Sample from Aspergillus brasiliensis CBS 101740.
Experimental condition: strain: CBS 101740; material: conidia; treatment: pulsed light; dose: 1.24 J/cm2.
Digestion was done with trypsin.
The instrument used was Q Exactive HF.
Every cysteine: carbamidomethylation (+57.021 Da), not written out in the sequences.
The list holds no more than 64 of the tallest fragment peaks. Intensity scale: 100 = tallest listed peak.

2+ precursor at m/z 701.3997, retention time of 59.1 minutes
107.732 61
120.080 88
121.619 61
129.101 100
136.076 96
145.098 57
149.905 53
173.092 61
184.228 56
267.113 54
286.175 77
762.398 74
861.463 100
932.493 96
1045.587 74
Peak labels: y1-H2O at 129.101 | y8 at 861.463 | y9 at 932.493 | b3 at 286.175 | y7 at 762.398 | y10 at 1045.587 | b2 at 173.092 | a2 at 145.098
Likeliest peptide: TALALAVSQELGTK (prob. 0.90)
PTMs: none; Formula: C61H108N16O21; Monoisotopic mass: 1400.7875 Da; Precursor mass error: -1.9 ppm; From protein: RuvB-like helicase (ASPBRDRAFT_30720, A0A1L9UH03); Protein positions: 78-91; Protein's organism: Aspergillus brasiliensis; Precursor neutral mass: 1400.785 Da; Order not fixed by the main ion series: T1-A2, S8-K14